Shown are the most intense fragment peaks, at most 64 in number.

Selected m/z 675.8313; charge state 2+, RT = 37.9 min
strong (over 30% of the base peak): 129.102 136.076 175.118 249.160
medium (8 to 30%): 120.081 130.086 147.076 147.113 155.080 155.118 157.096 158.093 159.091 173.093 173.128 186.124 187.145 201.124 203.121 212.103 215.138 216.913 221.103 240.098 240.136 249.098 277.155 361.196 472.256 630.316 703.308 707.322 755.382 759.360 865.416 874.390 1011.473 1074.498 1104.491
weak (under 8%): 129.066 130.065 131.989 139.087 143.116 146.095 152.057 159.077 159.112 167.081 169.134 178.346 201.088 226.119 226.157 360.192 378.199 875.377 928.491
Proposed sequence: YITVDEGTPAER
Confidence: 0.50
Competing matches: YLTVDEGTPAER [0.50]
I/L variants: identical fragment masses.
Assignments (first sequence): 136.08 [imm. Y] | 158.09 [y1-NH3] | 175.12 [y1] | 249.16 [a2] | 277.16 [b2] | 360.19 [b3-H2O] | 378.20 [b3] | 472.26 [y4] | 630.32 [y6] | 759.36 [y7] | 874.39 [y8] | 1074.50 [y10]

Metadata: Trypsin shaving of 1e9 conidia for 5 min at 37 C, filtered, acidified, dried; nanoLC (C18, 90 min gradient) on Q Exactive HF, Top15 DDA, positive mode. Conditions of this sample: material: conidial surface peptides (trypsin shaving); medium: potato dextrose agar. Proteins were digested with trypsin. The measurements were made on Q Exactive HF.